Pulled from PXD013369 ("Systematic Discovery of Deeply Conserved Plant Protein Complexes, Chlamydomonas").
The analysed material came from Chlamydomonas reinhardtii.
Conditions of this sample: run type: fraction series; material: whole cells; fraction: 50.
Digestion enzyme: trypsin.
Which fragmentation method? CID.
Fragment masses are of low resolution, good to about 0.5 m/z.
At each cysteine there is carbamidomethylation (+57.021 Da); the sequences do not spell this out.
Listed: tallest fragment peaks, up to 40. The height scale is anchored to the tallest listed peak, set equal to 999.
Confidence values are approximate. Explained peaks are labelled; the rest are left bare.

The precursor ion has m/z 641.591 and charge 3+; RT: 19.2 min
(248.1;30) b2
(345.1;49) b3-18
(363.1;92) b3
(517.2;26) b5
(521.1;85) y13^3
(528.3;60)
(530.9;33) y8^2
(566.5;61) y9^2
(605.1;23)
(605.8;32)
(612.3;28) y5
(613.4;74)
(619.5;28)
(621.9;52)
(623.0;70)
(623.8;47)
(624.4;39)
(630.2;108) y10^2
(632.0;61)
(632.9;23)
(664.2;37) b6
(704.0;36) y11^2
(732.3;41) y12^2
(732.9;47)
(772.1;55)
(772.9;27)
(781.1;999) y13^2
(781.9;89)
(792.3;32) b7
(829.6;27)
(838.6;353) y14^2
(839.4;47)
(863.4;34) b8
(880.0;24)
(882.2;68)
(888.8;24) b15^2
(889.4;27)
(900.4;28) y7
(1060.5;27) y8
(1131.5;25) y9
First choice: CSDPGFQACCQNDVHK
Probability correct: 99%
Monoisotopic mass: 1921.7506 Da
Explained intensity: 70%
Bond coverage: 10 of 15
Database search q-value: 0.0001
Species: Chlamydomonas reinhardtii
Order not shown by the fragments: C1-S2, C10-Q11, N12-H15